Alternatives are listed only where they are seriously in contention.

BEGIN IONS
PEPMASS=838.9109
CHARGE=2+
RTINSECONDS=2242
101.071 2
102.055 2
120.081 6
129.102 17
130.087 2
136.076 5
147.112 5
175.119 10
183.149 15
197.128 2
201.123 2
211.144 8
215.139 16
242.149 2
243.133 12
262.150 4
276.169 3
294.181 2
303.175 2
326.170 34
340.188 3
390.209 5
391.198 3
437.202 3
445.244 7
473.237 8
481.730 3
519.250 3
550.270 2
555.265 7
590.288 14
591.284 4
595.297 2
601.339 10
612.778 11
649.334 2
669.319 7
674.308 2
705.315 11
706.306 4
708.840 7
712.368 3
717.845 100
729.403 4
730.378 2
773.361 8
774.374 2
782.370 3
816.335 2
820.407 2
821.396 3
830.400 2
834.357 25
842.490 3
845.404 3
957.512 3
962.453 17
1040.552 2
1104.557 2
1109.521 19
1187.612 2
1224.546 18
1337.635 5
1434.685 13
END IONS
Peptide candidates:
- LQ[Deamidated]PLDFKEN[Deamidated]AEQSR: 0.99
Modifications: deamidation on Q2 and deamidation on N9 | Chemical formula: C72H113N19O27 | Mass error: +1.1 ppm | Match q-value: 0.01 | Measured neutral mass: 1675.807 Da
Ions assigned:
| m/z | ion |
|---|---|
| 175.119 | y1+ |
| 262.150 | y2+ |
| 390.209 | y3+ |
| 519.250 | y4+ |
| 590.288 | y5+ |
| 705.315 | y6+ |
| 834.357 | y7+ |
| 962.453 | y8+ |
| 481.730 | y8++ |
| 1109.521 | y9+ |
| 555.265 | y9++ |
| 1224.546 | y10+ |
| 612.778 | y10++ |
| 1337.635 | y11+ |
| 669.319 | y11++ |
| 1434.685 | y12+ |
| 717.845 | y12++ |
| 782.370 | y13++ |
| 243.133 | b2+ |
| 340.188 | b3+ |
| 708.840 | y12-H2O++ |
| 773.361 | y13-H2O++ |
| 215.139 | a2+ |
| 830.400 | precursor-NH3++ |
| 183.149 | int. PL-CO |
| 211.144 | int. PL |
| 276.169 | int. FK |
| 326.170 | int. PLD |
| 391.198 | int. DFK |
| 473.237 | int. PLDF |
| 730.378 | int. PLDFKE |
| 101.071 | Q immonium |
| 102.055 | E immonium |
| 120.081 | F immonium |

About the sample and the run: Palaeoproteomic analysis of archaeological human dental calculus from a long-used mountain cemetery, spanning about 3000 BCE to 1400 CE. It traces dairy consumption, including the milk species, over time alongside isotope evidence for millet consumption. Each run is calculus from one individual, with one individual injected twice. Experimental condition: organism: Homo sapiens; material: dental calculus; extract: EDTA demineralization, FASP tryptic digest. The proteins were cleaved with trypsin. The measurements were made on Q Exactive HF.